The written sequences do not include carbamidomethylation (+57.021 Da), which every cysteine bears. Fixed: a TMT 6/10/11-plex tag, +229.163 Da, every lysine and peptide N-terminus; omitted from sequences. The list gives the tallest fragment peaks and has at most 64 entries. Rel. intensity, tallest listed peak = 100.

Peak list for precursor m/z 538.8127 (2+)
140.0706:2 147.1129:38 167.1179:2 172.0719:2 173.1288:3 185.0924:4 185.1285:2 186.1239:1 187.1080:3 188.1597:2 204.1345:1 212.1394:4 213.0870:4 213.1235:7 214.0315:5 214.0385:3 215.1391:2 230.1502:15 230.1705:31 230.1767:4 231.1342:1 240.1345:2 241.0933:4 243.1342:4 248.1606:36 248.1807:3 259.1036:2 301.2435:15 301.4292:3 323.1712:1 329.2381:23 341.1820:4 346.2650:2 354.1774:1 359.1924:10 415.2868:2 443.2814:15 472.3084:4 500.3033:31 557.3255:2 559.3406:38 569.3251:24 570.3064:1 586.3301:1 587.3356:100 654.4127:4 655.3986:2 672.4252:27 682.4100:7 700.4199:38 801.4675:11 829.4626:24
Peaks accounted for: 700.42 y6; 587.34 b3 +M[Oxidation]LP; 570.31 y5-NH3; 569.33 b3-H2O; 559.34 a3; 230.17 whole tag
What it could be:
1. M[Oxidation]LPAIMR (favoured, 75%)
Measured neutral mass: 1075.611 Da

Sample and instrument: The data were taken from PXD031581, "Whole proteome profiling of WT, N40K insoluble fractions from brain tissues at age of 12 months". Organism: Mus musculus. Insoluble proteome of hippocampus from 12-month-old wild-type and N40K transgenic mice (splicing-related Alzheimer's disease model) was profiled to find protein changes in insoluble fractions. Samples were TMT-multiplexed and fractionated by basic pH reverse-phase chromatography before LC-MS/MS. Sample details: run type: fraction series; material: hippocampus; time: 12 months of age; extract: RIPA-insoluble fraction (8 M urea, 2% SDS); tmt mix: wild type and N40K transgenic; fraction: 34. Proteins were digested with trypsin. Setup: Q Exactive HF, HCD.